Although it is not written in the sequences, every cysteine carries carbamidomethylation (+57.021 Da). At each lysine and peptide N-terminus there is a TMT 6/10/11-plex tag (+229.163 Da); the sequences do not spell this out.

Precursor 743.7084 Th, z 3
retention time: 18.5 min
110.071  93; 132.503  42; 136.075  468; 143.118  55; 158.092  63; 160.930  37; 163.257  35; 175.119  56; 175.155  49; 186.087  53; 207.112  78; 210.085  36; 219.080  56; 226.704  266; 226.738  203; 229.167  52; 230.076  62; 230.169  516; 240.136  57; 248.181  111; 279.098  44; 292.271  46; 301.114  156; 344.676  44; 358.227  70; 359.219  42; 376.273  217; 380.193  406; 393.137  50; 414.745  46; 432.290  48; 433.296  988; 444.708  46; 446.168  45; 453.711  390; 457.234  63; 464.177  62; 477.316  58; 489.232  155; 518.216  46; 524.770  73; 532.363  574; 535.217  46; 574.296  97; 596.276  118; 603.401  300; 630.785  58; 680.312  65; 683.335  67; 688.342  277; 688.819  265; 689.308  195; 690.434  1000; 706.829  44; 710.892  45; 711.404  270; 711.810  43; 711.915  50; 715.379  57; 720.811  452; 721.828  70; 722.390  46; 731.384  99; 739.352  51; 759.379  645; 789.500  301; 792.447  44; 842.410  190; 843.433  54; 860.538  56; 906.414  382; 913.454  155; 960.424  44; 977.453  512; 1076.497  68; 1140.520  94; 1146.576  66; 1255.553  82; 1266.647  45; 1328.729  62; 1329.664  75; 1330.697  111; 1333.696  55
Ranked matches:
1) QSENAM[+15.9949]AYDNAVSAVGK (confident)
Mods: oxidation on M6 | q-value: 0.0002 | Order not shown by the fragments: S2-E3, D9-N10
Peak labels: 136.08 (immonium Y), 158.09 (NA-CO internal), 186.09 (NA internal), 219.08 (AM[+15.9949] internal), 230.08 (DN internal), 230.17 (tag ion), 279.10 (YD internal), 301.11 (DNA internal), 358.23 (b1), 376.27 (y1), 393.14 (YDN internal), 433.30 (y2), 464.18 (AYDN internal), 532.36 (y3), 574.30 (b3), 603.40 (y4), 688.34 (b4), 690.43 (y5), 731.38 (a5), 759.38 (b5), 789.50 (y6), 842.41 (b6-CH4SO), 860.54 (y7), 906.41 (b6), 913.45 (b7-CH4SO), 960.42 (b7-NH3), 977.45 (b7), 1140.52 (b8)

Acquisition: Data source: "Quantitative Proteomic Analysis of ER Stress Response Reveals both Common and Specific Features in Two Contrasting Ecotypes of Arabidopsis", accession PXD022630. Biological source: Arabidopsis thaliana. Whole 9-day-old seedlings treated 12 h with 5 µg/mL tunicamycin or untreated; urea lysis, TCA precipitation, trypsin digestion, TMT labelling, high-pH reverse-phase fractionation, nanoLC-MS/MS on Q Exactive Plus. The sample: material: whole seedlings. Proteolysis was carried out with trypsin. The peptide ions were fragmented by HCD.